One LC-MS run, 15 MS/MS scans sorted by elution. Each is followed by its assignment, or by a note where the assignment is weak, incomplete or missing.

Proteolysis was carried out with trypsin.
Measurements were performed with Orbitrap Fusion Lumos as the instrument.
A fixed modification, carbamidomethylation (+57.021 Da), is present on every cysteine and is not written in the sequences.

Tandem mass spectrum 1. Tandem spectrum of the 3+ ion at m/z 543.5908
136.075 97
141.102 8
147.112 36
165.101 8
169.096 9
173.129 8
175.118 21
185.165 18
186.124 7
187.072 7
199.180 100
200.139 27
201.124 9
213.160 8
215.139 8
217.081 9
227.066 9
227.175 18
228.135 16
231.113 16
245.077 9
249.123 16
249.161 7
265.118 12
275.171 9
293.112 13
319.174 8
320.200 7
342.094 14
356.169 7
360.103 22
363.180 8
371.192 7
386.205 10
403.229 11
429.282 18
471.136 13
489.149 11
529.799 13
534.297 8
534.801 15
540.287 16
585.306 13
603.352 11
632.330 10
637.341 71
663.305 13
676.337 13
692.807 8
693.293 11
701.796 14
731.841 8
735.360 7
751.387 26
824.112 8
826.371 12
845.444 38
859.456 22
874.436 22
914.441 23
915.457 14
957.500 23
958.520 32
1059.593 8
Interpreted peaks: 147.112 -> y1; 275.171 -> y3; 403.229 -> y4; 540.287 -> y5; 637.341 -> y6; 319.174 -> y6++; 751.387 -> y7; 914.441 -> y8; 701.796 -> y12++; 227.175 -> b2; 200.139 -> y2-H2O; 201.124 -> y2-NH3; 386.205 -> y4-NH3; 199.180 -> a2; 217.081 -> int(ED-CO); 227.066 -> int(ED-H2O); 245.077 -> int(ED); 265.118 -> int(EY-CO); 293.112 -> int(EY); 342.094 -> int(EDD-H2O); 360.103 -> int(EDD); 363.180 -> int(PHQ); 489.149 -> int(EDDE); 136.075 -> Imm-Y
Peptide: LIEDDEYNPHQGAK, firm
Monoisotopic mass: 1627.7478 Da
Bond coverage: 8 of 13
Order taken from the database: E3-E6, G12-A13

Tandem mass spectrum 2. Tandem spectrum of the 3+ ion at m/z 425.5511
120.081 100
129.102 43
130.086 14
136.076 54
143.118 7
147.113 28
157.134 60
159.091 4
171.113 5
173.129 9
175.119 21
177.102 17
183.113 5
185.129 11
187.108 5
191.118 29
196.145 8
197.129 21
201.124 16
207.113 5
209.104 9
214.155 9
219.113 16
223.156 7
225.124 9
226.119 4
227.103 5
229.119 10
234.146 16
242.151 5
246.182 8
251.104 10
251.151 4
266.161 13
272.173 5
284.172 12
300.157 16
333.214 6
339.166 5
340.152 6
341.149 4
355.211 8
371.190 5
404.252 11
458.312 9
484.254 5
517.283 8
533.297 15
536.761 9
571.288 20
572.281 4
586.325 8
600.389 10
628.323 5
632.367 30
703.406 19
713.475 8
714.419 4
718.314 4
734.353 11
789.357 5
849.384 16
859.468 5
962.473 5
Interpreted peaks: 147.113 -> y1; 284.172 -> y2; 355.211 -> y3; 484.254 -> y4; 571.288 -> y5; 734.353 -> y6; 849.384 -> y7; 962.473 -> y8; 185.129 -> b2; 129.102 -> y1-H2O; 130.086 -> y1-NH3; 266.161 -> y2-H2O; 536.761 -> y9-H2O++; 157.134 -> a2; 136.076 -> Imm-Y
Peptide: AIQLDYSEAHK, firm
Monoisotopic mass: 1273.6303 Da
Bond coverage: 9 of 10
Order taken from the database: A1-I2

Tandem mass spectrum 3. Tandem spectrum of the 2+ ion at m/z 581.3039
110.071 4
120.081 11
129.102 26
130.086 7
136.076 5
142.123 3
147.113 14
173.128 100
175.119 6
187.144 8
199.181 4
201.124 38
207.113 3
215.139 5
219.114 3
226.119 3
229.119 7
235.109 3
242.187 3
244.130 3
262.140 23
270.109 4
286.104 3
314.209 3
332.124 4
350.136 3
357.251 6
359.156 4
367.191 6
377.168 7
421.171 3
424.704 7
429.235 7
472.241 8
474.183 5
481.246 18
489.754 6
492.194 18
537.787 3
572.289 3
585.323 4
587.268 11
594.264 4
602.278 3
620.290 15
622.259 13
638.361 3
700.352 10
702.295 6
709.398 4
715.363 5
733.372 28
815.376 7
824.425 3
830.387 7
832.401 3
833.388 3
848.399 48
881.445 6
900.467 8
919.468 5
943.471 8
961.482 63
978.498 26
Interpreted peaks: 147.113 -> y1; 262.140 -> y2; 377.168 -> y3; 492.194 -> y4; 620.290 -> y5; 733.372 -> y6; 367.191 -> y6++; 848.399 -> y7; 424.704 -> y7++; 961.482 -> y8; 481.246 -> y8++; 537.787 -> y9++; 201.124 -> b2; 314.209 -> b3; 429.235 -> b4; 900.467 -> b8; 129.102 -> y1-H2O; 130.086 -> y1-NH3; 244.130 -> y2-H2O; 359.156 -> y3-H2O; 474.183 -> y4-H2O; 602.278 -> y5-H2O; 715.363 -> y6-H2O; 830.387 -> y7-H2O; 943.471 -> y8-H2O; 472.241 -> y8-H2O++; 173.128 -> a2; 229.119 -> int(ID); 242.187 -> int(LK)
Peptide: SIIDLKDDDK, firm
Monoisotopic mass: 1160.5925 Da
Bond coverage: 9 of 9
Order taken from the database: none

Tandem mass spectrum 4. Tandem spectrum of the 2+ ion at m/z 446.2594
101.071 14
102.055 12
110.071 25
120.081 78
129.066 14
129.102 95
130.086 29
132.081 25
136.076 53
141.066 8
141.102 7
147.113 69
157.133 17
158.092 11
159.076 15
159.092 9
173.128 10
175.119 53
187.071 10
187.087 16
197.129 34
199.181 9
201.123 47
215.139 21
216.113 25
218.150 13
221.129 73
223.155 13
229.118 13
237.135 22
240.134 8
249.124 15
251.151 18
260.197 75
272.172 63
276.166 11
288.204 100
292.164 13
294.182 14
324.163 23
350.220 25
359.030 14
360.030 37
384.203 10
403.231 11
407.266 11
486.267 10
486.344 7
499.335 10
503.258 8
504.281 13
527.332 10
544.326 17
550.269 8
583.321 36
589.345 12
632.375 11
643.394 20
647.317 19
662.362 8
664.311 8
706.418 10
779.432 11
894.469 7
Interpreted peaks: 147.113 -> y1; 294.182 -> y2; 407.266 -> y3; 544.326 -> y4; 643.394 -> y5; 249.124 -> b2; 129.102 -> y1-H2O; 130.086 -> y1-NH3; 221.129 -> a2; 350.220 -> int(VHI); 384.203 -> int(FVH); 110.071 -> Imm-H; 120.081 -> Imm-F
Peptide: TFVHIFK, good
Monoisotopic mass: 890.5014 Da
Bond coverage: 5 of 6
Order taken from the database: T1-F2

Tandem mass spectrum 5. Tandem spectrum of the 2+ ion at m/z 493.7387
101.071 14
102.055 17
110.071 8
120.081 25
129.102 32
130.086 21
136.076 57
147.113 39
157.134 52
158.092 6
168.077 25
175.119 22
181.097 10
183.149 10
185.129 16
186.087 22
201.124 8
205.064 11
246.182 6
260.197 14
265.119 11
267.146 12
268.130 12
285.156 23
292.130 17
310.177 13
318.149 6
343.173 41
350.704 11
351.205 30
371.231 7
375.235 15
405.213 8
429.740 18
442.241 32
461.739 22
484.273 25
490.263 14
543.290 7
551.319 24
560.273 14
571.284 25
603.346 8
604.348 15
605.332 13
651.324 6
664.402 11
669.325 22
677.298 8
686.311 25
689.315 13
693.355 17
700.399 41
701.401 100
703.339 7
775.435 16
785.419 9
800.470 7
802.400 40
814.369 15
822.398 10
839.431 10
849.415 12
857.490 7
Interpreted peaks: 147.113 -> y1; 246.182 -> y2; 669.325 -> y5; 839.431 -> y7; 205.064 -> b2; 318.149 -> b3; 129.102 -> y1-H2O; 130.086 -> y1-NH3; 605.332 -> y5-CH4SO; 651.324 -> y5-H2O; 775.435 -> y7-CH4SO; 822.398 -> y7-NH3; 677.298 -> b6-CH4SO; 461.739 -> p-CH4SO++; 102.055 -> Imm-E; 120.081 -> Imm-F
Peptide: M(ox)GLEM(ox)FVK, good
Monoisotopic mass: 985.4613 Da
Bond coverage: 5 of 7
Order taken from the database: E4-F6

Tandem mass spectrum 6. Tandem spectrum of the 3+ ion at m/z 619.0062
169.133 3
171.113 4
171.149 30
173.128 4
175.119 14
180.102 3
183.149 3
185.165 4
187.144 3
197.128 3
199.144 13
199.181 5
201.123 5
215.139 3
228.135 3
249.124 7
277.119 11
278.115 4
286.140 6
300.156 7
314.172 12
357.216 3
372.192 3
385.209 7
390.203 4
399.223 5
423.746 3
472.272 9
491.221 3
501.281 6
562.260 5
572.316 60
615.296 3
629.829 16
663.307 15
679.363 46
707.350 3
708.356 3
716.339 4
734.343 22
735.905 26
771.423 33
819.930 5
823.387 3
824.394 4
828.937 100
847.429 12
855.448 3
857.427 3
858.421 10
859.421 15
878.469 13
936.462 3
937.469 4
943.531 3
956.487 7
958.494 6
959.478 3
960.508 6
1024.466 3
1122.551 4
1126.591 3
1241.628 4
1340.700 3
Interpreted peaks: 175.119 -> y1; 771.423 -> y6; 572.316 -> y10++; 629.829 -> y11++; 735.905 -> y13++; 828.937 -> y15++; 878.469 -> y16++; 199.144 -> b2; 314.172 -> b3; 385.209 -> b4; 1126.591 -> y10-NH3; 1241.628 -> y11-NH3; 819.930 -> y15-H2O++; 171.149 -> a2; 357.216 -> a4; 171.113 -> int(AV); 187.144 -> int(LT-CO); 197.128 -> int(LT-H2O); 215.139 -> int(LT); 286.140 -> int(VDA); 300.156 -> int(IDA); 399.223 -> int(DAVI)
Peptide: VVDAVIDALTSQRPNTR, good or VVDAIVDALTSQRPNTR, speculative
The order of two neighbouring residues is in doubt.
Monoisotopic mass: 1853.9959 Da
Bond coverage: 8 of 16
Order taken from the database: V5-I6, A8-S11, Q12-T16

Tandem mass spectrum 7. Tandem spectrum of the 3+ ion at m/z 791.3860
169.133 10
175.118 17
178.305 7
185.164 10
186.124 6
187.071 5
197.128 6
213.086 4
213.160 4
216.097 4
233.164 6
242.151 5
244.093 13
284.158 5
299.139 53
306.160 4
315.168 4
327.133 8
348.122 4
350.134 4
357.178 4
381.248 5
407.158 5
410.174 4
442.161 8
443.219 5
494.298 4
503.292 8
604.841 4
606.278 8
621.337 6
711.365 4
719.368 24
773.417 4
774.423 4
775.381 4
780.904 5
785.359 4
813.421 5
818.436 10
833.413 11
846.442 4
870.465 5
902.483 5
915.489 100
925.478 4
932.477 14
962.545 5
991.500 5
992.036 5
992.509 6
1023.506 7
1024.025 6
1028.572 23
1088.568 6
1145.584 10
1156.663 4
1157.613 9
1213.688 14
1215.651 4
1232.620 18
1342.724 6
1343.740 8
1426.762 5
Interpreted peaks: 175.118 -> y1; 503.292 -> y4; 719.368 -> y6; 818.436 -> y7; 915.489 -> y8; 1028.572 -> y9; 1156.663 -> y10; 1213.688 -> y11; 1342.724 -> y12; 780.904 -> y14++; 1023.506 -> y18++; 327.133 -> b2; 442.161 -> b3; 299.139 -> a2; 169.133 -> int(PV-CO); 186.124 -> int(GK); 187.071 -> int(EG); 197.128 -> int(PV); 216.097 -> int(SQ); 242.151 -> int(QL); 244.093 -> int(DQ); 284.158 -> int(PVS); 315.168 -> int(EGK); 348.122 -> int(EAM(ox)); 357.178 -> int(DQL); 407.158 -> int(YDQ)
Peptide: YYDQLEAM(ox)EGKLPVSESQIR, firm
Monoisotopic mass: 2371.1366 Da
Bond coverage: 12 of 19
Order taken from the database: Q4-E6, A7-M8, S15-E16, S17-I19

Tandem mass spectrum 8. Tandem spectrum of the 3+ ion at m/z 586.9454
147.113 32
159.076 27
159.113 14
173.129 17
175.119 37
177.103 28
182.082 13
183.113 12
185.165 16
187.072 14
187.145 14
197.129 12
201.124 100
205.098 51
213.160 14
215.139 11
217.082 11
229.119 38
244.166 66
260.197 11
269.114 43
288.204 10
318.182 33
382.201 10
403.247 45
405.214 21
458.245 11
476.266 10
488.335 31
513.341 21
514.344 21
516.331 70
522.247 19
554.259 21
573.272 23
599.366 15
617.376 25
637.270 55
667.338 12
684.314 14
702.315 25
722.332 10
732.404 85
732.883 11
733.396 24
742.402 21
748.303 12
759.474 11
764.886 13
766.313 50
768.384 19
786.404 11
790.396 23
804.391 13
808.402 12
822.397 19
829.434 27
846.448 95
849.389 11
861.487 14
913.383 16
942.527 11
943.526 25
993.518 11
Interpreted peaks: 147.113 -> y1; 244.166 -> y2; 522.247 -> y4; 637.270 -> y5; 766.313 -> y6; 913.383 -> y7; 403.247 -> b3; 516.331 -> b4; 617.376 -> b5; 732.404 -> b6; 846.448 -> b7; 993.518 -> b8; 458.245 -> y4-CH4SO; 573.272 -> y5-CH4SO; 702.315 -> y6-CH4SO; 748.303 -> y6-H2O; 849.389 -> y7-CH4SO; 599.366 -> b5-H2O; 488.335 -> a4
Peptide: RVFITDNFEDMM(ox)PK, fair or RVFITDNFEDM(ox)MPK, speculative
The site of the modification is ambiguous.

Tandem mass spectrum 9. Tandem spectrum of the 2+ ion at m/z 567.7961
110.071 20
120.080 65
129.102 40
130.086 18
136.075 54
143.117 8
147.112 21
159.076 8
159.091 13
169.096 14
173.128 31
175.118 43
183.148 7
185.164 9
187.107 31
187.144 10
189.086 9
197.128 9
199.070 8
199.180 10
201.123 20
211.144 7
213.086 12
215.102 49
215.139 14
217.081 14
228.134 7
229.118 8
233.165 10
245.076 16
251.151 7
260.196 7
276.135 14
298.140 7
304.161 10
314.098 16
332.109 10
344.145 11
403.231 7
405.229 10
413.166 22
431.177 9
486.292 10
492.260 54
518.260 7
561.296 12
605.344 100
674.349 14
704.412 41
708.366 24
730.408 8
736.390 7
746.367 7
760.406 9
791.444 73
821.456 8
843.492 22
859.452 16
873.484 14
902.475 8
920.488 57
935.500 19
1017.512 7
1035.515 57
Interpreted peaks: 175.118 -> y1; 405.229 -> y3; 492.260 -> y4; 605.344 -> y5; 704.412 -> y6; 791.444 -> y7; 920.488 -> y8; 1035.515 -> y9; 518.260 -> y9++; 215.102 -> b2; 344.145 -> b3; 431.177 -> b4; 902.475 -> y8-H2O; 1017.512 -> y9-H2O; 413.166 -> b4-H2O; 187.107 -> a2; 173.128 -> int(LS-CO); 189.086 -> int(ES-CO); 199.070 -> int(ES-H2O); 201.123 -> int(LS); 217.081 -> int(ES); 245.076 -> int(DE); 314.098 -> int(DES-H2O); 332.109 -> int(DES)
Peptide: VDESVLSMVR, firm
Monoisotopic mass: 1133.5751 Da
Bond coverage: 8 of 9
Order taken from the database: M8-V9

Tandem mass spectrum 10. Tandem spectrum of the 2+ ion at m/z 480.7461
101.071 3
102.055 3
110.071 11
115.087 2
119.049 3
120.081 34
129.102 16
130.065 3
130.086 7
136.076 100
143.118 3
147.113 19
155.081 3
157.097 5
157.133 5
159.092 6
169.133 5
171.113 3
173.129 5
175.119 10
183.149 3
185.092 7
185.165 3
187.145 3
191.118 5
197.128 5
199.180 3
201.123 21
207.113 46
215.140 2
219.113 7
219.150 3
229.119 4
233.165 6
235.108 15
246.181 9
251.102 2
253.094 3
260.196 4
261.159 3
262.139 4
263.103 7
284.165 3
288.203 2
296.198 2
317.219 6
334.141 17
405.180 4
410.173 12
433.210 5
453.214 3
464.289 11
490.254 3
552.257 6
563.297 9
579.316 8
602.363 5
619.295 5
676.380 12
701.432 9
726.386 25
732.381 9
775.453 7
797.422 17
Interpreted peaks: 147.113 -> y1; 246.181 -> y2; 317.219 -> y3; 464.289 -> y4; 579.316 -> y5; 726.386 -> y6; 797.422 -> y7; 235.108 -> b2; 129.102 -> y1-H2O; 130.086 -> y1-NH3; 207.113 -> a2; 143.118 -> int(AV-CO); 171.113 -> int(AV); 191.118 -> int(AF-CO); 219.113 -> int(AF); 263.103 -> int(FD); 334.141 -> int(AFD); 410.173 -> int(FDF); 433.210 -> int(DFAV); 120.081 -> Imm-F; 136.076 -> Imm-Y
Peptide: YAFDFAVK, firm
Monoisotopic mass: 959.4753 Da
Bond coverage: 7 of 7
Order taken from the database: none

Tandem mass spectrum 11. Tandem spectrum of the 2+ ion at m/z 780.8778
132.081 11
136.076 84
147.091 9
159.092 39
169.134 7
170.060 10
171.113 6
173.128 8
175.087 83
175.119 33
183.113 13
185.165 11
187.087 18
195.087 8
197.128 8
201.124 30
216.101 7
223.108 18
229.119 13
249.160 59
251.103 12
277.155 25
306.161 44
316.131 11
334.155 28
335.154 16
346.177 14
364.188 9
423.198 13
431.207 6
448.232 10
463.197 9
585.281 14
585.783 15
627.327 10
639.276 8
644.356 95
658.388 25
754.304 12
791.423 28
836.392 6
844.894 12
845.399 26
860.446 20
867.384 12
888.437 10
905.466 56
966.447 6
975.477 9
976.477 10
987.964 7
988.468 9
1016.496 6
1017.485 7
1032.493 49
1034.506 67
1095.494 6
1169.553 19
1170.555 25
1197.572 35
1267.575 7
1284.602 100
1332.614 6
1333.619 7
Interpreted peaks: 175.119 -> y1; 448.232 -> y3; 644.356 -> y5; 791.423 -> y6; 905.466 -> y7; 1034.506 -> y8; 1197.572 -> y9; 1284.602 -> y10; 277.155 -> b2; 364.188 -> b3; 431.207 -> y3-NH3; 627.327 -> y5-NH3; 888.437 -> y7-NH3; 1016.496 -> y8-H2O; 1017.485 -> y8-NH3; 1267.575 -> y10-NH3; 346.177 -> b3-H2O; 249.160 -> a2; 169.134 -> int(PV-CO); 173.128 -> int(LS-CO); 183.113 -> int(LS-H2O); 197.128 -> int(PV); 201.124 -> int(LS); 223.108 -> int(SY-CO); 251.103 -> int(SY); 136.076 -> Imm-Y
Peptide: YLSYENFPVLCR, firm
Monoisotopic mass: 1559.7443 Da
Bond coverage: 8 of 11
Order taken from the database: Y1-L2, P8-V9, L10-C11
Apparently also in the isolation window: FWEVISDEHGIDPTGTYHGDSDLQLER, charge 4, m/z 779.86; its peaks: 334.155 -> b2; 463.197 -> b3; 658.388 -> y5; 860.446 -> y7; 975.477 -> y8; 1032.493 -> y9; 1169.553 -> y10; 1332.614 -> y11

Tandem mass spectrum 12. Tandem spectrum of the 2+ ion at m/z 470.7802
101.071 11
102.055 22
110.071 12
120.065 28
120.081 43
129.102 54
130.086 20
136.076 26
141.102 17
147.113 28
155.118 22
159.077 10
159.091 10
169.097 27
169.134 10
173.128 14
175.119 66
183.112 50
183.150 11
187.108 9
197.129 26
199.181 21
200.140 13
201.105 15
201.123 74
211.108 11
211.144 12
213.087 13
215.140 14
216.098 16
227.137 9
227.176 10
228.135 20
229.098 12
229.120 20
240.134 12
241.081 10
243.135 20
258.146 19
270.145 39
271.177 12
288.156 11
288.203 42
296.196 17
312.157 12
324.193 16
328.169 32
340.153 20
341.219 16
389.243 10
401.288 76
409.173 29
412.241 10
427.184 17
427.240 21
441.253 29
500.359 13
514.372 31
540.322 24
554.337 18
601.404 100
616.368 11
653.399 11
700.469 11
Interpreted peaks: 175.119 -> y1; 288.203 -> y2; 401.288 -> y3; 514.372 -> y4; 601.404 -> y5; 700.469 -> y6; 241.081 -> b2; 340.153 -> b3; 427.184 -> b4; 271.177 -> y2-NH3; 409.173 -> b4-H2O; 213.087 -> a2; 312.157 -> a3; 101.071 -> Imm-Q; 102.055 -> Imm-E
Peptide: (pyro)-QEVSLLIR, fair

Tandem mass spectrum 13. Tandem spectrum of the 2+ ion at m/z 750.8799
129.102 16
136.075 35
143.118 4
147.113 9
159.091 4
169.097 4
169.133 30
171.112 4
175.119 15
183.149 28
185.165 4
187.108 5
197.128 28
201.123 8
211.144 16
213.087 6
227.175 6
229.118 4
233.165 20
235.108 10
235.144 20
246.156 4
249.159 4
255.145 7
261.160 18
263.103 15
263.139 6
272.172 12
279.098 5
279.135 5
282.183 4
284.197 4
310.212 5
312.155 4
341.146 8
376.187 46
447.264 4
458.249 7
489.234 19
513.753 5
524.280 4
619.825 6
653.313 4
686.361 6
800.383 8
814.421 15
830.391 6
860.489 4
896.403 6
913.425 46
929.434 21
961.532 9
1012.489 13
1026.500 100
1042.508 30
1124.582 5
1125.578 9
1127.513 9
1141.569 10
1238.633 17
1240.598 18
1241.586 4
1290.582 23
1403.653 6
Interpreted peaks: 175.119 -> y1; 272.172 -> y2; 458.249 -> y3; 686.361 -> y5; 814.421 -> y6; 1026.500 -> y8; 513.753 -> y8++; 1125.578 -> y9; 1240.598 -> y10; 261.160 -> b2; 376.187 -> b3; 255.145 -> y2-NH3; 233.165 -> a2; 312.155 -> int(DVP); 341.146 -> int(PDQ); 159.091 -> Imm-W
Peptide: LFDVPDQVEWPR, firm
Monoisotopic mass: 1499.7409 Da
Bond coverage: 8 of 11
Order taken from the database: L1-F2, P5-D6, V8-E9

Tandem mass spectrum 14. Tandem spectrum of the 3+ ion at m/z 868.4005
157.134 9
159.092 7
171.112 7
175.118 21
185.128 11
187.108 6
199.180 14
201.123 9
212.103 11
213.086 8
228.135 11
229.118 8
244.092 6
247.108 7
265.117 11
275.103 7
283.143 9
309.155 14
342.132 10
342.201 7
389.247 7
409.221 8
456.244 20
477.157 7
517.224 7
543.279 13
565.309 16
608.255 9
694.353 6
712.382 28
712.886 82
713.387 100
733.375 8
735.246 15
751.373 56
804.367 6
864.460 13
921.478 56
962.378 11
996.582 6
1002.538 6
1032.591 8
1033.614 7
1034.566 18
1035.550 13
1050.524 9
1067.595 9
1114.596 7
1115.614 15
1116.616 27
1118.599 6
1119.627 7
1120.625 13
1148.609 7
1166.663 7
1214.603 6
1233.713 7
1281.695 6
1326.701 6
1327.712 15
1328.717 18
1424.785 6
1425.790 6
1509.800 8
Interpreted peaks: 175.118 -> y1; 409.221 -> y3; 565.309 -> y5; 694.353 -> y6; 751.373 -> y7; 864.460 -> y8; 921.478 -> y9; 1034.566 -> y10; 1148.609 -> y11; 608.255 -> b5; 275.103 -> b2-H2O; 477.157 -> b4-H2O; 265.117 -> a2; 228.135 -> int(GIG); 244.092 -> int(GEG); 342.132 -> int(PDE); 456.244 -> int(DLNL); 735.246 -> int(PDEYDD)
Peptide: EYSDLPDEYDDLNLGIGEGVAYR, good
Monoisotopic mass: 2602.1711 Da
Bond coverage: 10 of 22
Order taken from the database: E1-L5, P6-L12, G19-V20, A21-Y22

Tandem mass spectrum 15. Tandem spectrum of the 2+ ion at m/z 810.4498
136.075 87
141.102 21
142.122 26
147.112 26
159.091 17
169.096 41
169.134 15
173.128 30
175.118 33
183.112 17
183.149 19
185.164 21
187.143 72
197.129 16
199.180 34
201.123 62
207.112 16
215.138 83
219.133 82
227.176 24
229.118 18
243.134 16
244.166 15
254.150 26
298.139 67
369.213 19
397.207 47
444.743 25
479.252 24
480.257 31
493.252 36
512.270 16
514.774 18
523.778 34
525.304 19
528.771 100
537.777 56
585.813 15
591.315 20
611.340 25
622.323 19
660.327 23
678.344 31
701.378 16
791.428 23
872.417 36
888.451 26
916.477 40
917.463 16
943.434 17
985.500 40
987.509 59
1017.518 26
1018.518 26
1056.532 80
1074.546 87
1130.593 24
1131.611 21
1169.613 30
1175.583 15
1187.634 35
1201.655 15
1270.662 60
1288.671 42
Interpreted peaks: 219.133 -> y2; 215.138 -> b2; 512.270 -> b5; 611.340 -> b6; 1017.518 -> b9; 1130.593 -> b10; 1201.655 -> b11; 1288.671 -> b12; 701.378 -> b13++; 201.123 -> y2-H2O; 197.129 -> b2-H2O; 1270.662 -> b12-H2O; 187.143 -> a2; 298.139 -> int(PAE); 397.207 -> int(PAEV); 525.304 -> int(PAEVK); 136.075 -> Imm-Y; 1018.518 -> b9 M+1
Peptide: LTPAEVKDYLASIIS, good
Monoisotopic mass: 1618.8818 Da
Bond coverage: 8 of 14
Order taken from the database: L1-T2, P3-E5, K7-Y9, I14-S15